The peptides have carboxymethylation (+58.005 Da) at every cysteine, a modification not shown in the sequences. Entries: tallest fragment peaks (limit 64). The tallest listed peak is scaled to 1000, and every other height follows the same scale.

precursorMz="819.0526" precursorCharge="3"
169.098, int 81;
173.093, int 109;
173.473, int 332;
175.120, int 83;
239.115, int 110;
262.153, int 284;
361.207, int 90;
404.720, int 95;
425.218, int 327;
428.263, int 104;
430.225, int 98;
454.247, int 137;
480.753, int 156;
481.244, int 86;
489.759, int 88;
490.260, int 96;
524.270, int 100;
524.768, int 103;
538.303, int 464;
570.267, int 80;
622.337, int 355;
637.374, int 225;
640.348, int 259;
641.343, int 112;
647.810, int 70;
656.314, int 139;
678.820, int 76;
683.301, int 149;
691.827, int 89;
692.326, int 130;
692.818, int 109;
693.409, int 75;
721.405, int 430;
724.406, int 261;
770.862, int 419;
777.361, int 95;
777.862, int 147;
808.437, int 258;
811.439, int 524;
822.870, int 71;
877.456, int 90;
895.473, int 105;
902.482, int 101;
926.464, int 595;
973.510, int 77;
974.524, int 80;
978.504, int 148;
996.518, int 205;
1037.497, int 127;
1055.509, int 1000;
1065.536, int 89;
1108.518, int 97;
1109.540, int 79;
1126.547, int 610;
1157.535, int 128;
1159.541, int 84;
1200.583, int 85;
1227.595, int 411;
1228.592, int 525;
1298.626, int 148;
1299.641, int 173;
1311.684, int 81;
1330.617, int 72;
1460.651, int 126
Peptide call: ERPAPAVSSTCATAEDSSVLYSR
P(correct): 98%
Mods: only the fixed ones
Calculated mass: 2454.1333 Da
Precursor mass error: +1.1 ppm
Explained intensity: 70%
Backbone bonds with an ion: 18 of 22
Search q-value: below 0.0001
Source protein: Bifunctional glutamate/proline--tRNA ligase (Eprs1, Q8CGC7)
Location: 734-756
Species: Mus musculus
Neutral mass: 2454.136 Da
Stretches of unproven order: E1-A4, P5-A6
Annotated peaks: 169.098 -> int(PA); 173.093 -> int(AT); 175.120 -> y1; 262.153 -> y2; 361.207 -> b7^2; 404.720 -> b8^2; 425.218 -> y3; 454.247 -> b4; 489.759 -> b10-H2O^2; 490.260 -> b10-H2O^2 isotope; 538.303 -> y4; 570.267 -> b11-H2O^2; 622.337 -> b6; 637.374 -> y5; 656.314 -> b13-H2O^2; 691.827 -> b14-H2O^2; 692.326 -> b14-NH3^2; 693.409 -> a7; 721.405 -> b7; 724.406 -> y6; 808.437 -> b8; 811.439 -> y7; 822.870 -> b16^2; 877.456 -> b9-H2O; 895.473 -> b9; 926.464 -> y8; 978.504 -> b10-H2O; 996.518 -> b10; 1037.497 -> y9-H2O; 1055.509 -> y9; 1126.547 -> y10; 1157.535 -> b11; 1227.595 -> y11; 1228.592 -> y11 isotope; 1298.626 -> y12

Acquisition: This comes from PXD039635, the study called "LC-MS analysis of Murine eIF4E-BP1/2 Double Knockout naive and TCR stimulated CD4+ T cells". Sample from Mus musculus. Sample details: material: CD4+ T cells. The peptides result from digestion with trypsin. Acquisition instrument: Orbitrap Fusion.